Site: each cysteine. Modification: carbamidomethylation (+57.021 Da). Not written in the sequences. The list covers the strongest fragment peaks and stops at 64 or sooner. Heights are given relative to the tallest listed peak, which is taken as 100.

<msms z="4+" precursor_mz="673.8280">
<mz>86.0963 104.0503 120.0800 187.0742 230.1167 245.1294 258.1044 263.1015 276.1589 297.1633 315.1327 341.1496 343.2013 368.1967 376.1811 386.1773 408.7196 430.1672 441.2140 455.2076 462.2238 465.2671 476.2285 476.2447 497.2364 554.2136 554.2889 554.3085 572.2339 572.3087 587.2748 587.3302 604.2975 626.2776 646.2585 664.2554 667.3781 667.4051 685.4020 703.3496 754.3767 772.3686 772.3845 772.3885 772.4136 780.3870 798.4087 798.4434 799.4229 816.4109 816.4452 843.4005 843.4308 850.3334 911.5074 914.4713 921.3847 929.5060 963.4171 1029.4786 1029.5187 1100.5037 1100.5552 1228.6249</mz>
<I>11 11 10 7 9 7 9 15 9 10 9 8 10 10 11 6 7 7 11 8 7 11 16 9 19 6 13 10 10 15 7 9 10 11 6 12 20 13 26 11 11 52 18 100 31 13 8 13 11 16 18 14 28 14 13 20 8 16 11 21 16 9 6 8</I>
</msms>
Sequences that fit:
* TQTGALIMIFDSADGAADAAPAQAEEK	0.90
PTMs: none; Precursor error: +4.9 ppm; Explained intensity: 43%; Bonds covered: 13 of 26; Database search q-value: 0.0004; Protein's organism: Escherichia coli
Marked peaks: 276.1589 [y2], 476.2285 [y4], 604.2975 [y5], 772.3845 [y7], 843.4308 [y8], 914.4713 [y9], 1029.4786 [y10], 1100.5037 [y11], 230.1167 [b2], 572.3087 [b6], 685.4020 [b7], 816.4452 [b8], 929.5060 [b9], 587.2748 [y5-NH3], 754.3767 [y7-H2O], 441.2140 [b5-H2O], 554.2889 [b6-H2O], 667.3781 [b7-H2O], 798.4087 [b8-H2O], 911.5074 [b9-H2O], 315.1327 [internal-ADGA], 343.2013 [internal-TGAL], 368.1967 [internal-APAQ], 497.2364 [internal-PAQAE], 626.2776 [internal-PAQAEE], 86.0963 [L/I immonium], 104.0503 [M immonium], 120.0800 [F immonium]

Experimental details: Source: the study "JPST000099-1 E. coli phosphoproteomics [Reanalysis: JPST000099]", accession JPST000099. Sample from Escherichia coli. Sample conditions: extract: phosphopeptide enrichment. The sample was digested using trypsin. The peptides were measured on TripleTOF 5600.